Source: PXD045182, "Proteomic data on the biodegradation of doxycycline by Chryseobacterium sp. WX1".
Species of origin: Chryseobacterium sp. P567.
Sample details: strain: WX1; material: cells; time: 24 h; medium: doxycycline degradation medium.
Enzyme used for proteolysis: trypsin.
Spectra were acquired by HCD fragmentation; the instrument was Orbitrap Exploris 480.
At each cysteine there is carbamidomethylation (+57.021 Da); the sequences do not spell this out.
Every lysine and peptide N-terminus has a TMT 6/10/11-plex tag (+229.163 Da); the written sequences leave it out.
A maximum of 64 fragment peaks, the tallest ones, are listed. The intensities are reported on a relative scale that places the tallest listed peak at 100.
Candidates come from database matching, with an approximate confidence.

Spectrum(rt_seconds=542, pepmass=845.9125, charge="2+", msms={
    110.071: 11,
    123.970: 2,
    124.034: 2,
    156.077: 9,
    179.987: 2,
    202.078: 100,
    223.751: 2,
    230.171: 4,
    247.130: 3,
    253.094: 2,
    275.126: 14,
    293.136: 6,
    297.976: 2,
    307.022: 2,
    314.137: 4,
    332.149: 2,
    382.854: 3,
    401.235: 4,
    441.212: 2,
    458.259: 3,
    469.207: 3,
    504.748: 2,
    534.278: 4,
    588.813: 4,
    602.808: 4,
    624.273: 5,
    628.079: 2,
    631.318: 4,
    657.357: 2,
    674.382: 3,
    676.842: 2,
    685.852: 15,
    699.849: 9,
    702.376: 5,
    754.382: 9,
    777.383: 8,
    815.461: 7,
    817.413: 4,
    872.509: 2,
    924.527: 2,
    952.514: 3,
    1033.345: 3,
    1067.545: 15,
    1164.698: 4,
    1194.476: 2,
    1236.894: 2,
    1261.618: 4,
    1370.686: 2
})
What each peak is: y1 +H at 156.077, y2 +H at 293.136, y5 +HGH at 624.273, b2 +GN at 401.235, b3 +G at 458.259, b5 +PF at 702.376, b6 +L at 815.461, b7 +H at 952.514, b8 +D at 1067.545, b8^2+ at 534.278, b9^2+ +H at 602.808, b10 +G at 1261.618, b10^2+ at 631.318, b11^2+ +H at 699.849, y2-18 at 275.126, y4-18 at 469.207, a5 at 674.382, a7 at 924.527, int. HGH at 332.149, immonium H at 110.071, cleaved tag at 230.171
First choice: GNGPFLHDHGHHH
Assignment confidence: toss-up
Could also be: GNGPFIHDHGHHH - long shot
Measured neutral mass: 1689.810 Da